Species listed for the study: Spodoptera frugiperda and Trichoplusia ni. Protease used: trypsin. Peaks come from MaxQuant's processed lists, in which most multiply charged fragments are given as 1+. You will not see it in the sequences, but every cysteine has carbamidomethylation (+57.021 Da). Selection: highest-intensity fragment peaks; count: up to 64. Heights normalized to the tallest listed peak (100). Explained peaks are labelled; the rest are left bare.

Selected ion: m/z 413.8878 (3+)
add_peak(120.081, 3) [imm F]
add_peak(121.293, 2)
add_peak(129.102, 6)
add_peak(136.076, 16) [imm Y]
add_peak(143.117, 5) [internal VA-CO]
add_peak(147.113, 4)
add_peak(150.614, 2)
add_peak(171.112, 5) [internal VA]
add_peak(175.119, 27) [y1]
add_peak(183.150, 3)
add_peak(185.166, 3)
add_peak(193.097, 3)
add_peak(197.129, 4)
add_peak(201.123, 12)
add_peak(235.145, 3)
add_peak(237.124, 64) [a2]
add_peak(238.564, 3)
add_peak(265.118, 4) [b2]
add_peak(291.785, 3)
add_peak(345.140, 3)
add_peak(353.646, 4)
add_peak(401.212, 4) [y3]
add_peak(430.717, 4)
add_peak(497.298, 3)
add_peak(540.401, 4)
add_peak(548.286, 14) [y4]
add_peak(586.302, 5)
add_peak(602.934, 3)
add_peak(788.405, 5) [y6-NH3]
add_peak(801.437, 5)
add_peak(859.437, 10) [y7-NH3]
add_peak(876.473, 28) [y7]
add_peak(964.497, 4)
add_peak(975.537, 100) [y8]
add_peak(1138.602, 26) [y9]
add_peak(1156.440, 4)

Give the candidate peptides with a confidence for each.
{"TYVATRFPER": "99%"}

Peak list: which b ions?
b2.

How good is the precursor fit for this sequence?
+0.6 ppm, based on a calculated m/z of 413.8875.